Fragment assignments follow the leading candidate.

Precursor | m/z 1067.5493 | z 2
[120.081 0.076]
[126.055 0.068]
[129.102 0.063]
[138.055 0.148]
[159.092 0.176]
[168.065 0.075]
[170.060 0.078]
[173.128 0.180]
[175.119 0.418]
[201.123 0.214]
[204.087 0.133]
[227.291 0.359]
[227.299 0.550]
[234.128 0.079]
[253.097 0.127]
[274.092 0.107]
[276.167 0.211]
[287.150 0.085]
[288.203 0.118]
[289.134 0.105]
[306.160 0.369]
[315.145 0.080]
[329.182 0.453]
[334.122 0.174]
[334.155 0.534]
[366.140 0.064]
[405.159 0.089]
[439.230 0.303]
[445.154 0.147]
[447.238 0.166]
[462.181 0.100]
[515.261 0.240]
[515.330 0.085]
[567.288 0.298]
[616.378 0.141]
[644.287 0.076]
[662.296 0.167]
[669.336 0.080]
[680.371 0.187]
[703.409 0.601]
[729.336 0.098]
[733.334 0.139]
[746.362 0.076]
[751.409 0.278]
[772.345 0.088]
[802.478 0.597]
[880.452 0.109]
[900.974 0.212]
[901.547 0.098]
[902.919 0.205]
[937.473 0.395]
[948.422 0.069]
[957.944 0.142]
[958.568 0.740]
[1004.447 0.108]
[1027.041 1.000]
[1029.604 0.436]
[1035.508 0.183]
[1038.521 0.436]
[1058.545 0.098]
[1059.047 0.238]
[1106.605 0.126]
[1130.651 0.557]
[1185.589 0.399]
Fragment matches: 175.12 [y1 +R], 288.20 [y2 +I], 515.33 [y4 +NL], 616.38 [y5 +T], 703.41 [y6 +S], 802.48 [y7 +V], 901.55 [y8 +V], 958.57 [y9 +G], 1029.60 [y10 +A], 1130.65 [y11 +T], 900.97 [y17^2], 334.16 [b2 +WF], 447.24 [b3 +L], 746.36 [b6 +NGQ], 1004.45 [b8 +EE], 729.34 [b6-NH3], 306.16 [a2], 1058.55 [precursor-H2O^2], 120.08 [imm F], 159.09 [imm W], 1059.05 [precursor-H2O^2 iso1]
Candidate peptides:
#1 WFLNGQEETAGVVSTNLIR - 99%
PTMs: none; Formula: C95H148N26O30; Calculated mass: 2133.0855 Da; Mass error: -0.7 ppm; Share of listed intensity explained: 41%; Protein: HLA class II histocompatibility antigen, DP beta 1 chain (HLA-DPB1, P04440); Species: Homo sapiens; Order not fixed by the main ion series: W1-F2, N4-Q6, N16-L17
Probably mixed in: SLQWM[Oxidation]AGGTFTGEALQYTR, 2+, precursor 1067.01. Ions: 201.12 [b2], 276.17 [y2], 329.18 [b3], 439.23 [y3], 515.26 [b4], 567.29 [y4], 662.30 [b5], 680.37 [y5], 733.33 [b6], 751.41 [y6], 880.45 [y7], 937.47 [y8], 948.42 [b9], 1038.52 [y9], 1185.59 [y10]

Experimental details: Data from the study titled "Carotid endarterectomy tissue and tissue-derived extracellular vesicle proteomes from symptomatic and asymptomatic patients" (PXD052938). Derived from Homo sapiens. The protease here was trypsin. The spectra come from Orbitrap Exploris 480, and fragmentation was by HCD.